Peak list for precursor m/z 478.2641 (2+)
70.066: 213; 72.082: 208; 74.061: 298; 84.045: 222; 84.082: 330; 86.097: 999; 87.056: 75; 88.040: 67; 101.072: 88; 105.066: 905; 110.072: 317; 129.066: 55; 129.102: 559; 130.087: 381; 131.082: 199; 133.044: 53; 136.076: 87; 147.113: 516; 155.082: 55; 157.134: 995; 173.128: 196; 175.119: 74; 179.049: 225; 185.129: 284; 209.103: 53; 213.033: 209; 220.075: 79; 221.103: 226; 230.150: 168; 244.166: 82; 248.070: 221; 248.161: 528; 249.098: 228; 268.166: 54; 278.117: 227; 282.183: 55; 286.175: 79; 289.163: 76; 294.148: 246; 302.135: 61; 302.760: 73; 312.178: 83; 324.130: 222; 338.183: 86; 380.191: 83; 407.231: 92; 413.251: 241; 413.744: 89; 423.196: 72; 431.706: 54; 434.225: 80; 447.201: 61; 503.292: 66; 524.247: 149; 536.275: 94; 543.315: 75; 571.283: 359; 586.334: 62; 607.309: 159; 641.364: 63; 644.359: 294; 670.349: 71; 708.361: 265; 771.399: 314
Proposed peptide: AITVHADTK - confident
Modifications: none
Formula: C41H70N12O14
Theoretical neutral mass: 954.5134 Da
Cleavages seen: 6 of 8
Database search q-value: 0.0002
Protein: Protein argonaute-1 (AGO1, Q32KD4)
Location: 970-978
Taxon: Drosophila melanogaster
Marked peaks:
70.066: 213 "?"; 72.082: 208 "immonium V"; 74.061: 298 "immonium T"; 84.045: 222 "?"; 84.082: 330 "immonium K-NH3"; 86.097: 999 "immonium L/I"; 87.056: 75 "?"; 88.040: 67 "immonium D"; 101.072: 88 "?"; 105.066: 905 "?"; 110.072: 317 "immonium H"; 129.066: 55 "?"; 129.102: 559 "y1-H2O"; 130.087: 381 "y1-NH3"; 131.082: 199 "?"; 133.044: 53 "?"; 136.076: 87 "?"; 147.113: 516 "y1"; 155.082: 55 "?"; 157.134: 995 "a2"; 173.128: 196 "?"; 175.119: 74 "?"; 179.049: 225 "?"; 185.129: 284 "b2"; 209.103: 53 "y4-NH3²⁺"; 213.033: 209 "?"; 220.075: 79 "?"; 221.103: 226 "?"; 230.150: 168 "y2-H2O"; 244.166: 82 "?"; 248.070: 221 "?"; 248.161: 528 "y2"; 249.098: 228 "?"; 268.166: 54 "b3-H2O"; 278.117: 227 "?"; 282.183: 55 "?"; 286.175: 79 "b3"; 289.163: 76 "?"; 294.148: 246 "?"; 302.135: 61 "?"; 302.760: 73 "?"; 312.178: 83 "?"; 324.130: 222 "int HAD"; 338.183: 86 "int TVH"; 380.191: 83 "?"; 407.231: 92 "?"; 413.251: 241 "?"; 413.744: 89 "?"; 423.196: 72 "int VHAD"; 431.706: 54 "?"; 434.225: 80 "y4"; 447.201: 61 "?"; 503.292: 66 "?"; 524.247: 149 "?"; 536.275: 94 "?"; 543.315: 75 "?"; 571.283: 359 "y5"; 586.334: 62 "?"; 607.309: 159 "?"; 641.364: 63 "?"; 644.359: 294 "?"; 670.349: 71 "y6"; 708.361: 265 "b7"; 771.399: 314 "y7"

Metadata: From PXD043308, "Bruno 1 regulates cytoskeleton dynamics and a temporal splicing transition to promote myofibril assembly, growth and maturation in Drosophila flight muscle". In terms of species, the sample is from Drosophila melanogaster. Recorded for this sample: material: flight muscle. Protease used: trypsin. Mass spectrometer Q Exactive HF, fragmentation HCD.